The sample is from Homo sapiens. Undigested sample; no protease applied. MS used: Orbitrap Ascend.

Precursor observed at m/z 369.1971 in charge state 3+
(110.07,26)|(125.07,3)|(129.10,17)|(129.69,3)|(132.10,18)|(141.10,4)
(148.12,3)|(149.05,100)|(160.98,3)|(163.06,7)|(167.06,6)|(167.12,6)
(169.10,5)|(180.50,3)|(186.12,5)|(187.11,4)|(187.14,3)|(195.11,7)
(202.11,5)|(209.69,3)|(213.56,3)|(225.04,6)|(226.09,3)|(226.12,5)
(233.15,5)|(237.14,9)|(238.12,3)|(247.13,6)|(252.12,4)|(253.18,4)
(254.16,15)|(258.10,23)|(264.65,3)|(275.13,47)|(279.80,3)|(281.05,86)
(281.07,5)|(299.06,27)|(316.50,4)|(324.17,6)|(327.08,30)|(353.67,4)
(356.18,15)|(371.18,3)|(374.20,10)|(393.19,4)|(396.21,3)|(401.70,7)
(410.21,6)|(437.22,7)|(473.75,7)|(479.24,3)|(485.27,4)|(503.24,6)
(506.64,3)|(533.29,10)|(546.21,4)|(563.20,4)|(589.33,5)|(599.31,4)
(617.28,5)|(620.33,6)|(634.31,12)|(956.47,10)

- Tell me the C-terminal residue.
  It is leucine or isoleucine (L/I).

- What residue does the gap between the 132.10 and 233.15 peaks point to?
  Taking the difference yields 101.05, in agreement with threonine (T), residue mass 101.05.

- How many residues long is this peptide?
  Residues: 10.

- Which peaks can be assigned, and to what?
  b2 = 275.13; immonium H = 110.07; y1 = 132.10; b3-H2O = 356.18; b3 = 374.20; b9-H2O = 956.47; b8^2+ = 437.22; b7^2+ = 401.70; a2 = 247.13; b4 = 503.24; b5 = 617.28; y2 = 233.15; b7-NH3^2+ = 393.19; b4^2+ = 252.12

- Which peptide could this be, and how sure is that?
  {"HHVENKGATL": "secure, 99%"}

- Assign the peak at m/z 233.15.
  What appears at m/z 233.15 is y2, namely the last 2 residues (TL), charge 1+.

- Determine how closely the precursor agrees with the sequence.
  theoretical_mz=369.1965; error=+1.7 ppm.